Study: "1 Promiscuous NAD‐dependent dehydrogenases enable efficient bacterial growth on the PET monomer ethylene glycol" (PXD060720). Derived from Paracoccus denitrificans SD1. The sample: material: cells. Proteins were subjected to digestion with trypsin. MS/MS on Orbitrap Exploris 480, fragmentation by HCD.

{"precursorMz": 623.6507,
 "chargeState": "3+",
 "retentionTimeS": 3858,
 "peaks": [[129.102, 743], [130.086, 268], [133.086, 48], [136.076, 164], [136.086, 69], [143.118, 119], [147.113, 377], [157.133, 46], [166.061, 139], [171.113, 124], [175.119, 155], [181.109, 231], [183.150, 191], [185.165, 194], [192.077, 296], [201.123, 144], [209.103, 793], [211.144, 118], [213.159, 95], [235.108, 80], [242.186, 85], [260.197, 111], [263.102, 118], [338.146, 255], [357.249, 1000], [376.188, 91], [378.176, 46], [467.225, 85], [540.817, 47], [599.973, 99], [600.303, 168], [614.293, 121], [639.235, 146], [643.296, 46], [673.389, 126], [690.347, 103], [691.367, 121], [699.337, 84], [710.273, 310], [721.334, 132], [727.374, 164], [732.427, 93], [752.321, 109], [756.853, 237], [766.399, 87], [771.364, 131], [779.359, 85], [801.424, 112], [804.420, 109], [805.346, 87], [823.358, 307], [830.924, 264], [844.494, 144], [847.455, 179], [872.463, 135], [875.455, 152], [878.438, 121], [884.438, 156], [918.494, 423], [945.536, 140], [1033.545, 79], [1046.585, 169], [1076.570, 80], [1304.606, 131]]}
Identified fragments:
147.11	y1 +K
260.20	y2 +L
357.25	y3 +P
732.43	y6 +FLD
847.46	y7 +D
918.49	y8 +A
1046.59	y9 +K
766.40	y14++
830.92	y15++ +E
599.97	y16+++ +H
209.10	b2 +AH
338.15	b3 +E
639.24	b6 +GDE
710.27	b7 +A
823.36	b8 +L
699.34	b13++
756.85	b14++ +D
129.10	y1-H2O
130.09	y1-NH3
242.19	y2-H2O
805.35	b8-H2O
467.23	b9-H2O++
181.11	a2
183.15	int(PL-CO)
211.14	int(PL)
235.11	int(DF-CO)
263.10	int(DF)
376.19	int(DFL)
600.30	y16+++ isotope
Putative peptide: AHEGDEALKADFLDPLK
Probability: 99%
Close rivals: none in contention
Chemical formula: C83H129N21O28; Calculated mass: 1867.9316 Da; Precursor mass error: -0.7 ppm; Bonds covered: 13 of 16; Protein match: 3-methylmercaptopropionyl-CoA dehydrogenase (Pden_2868, A1B608); Protein's organism: Paracoccus denitrificans; Neutral mass: 1867.930 Da; Order not fixed by the main ion series: G4-E6, F12-L13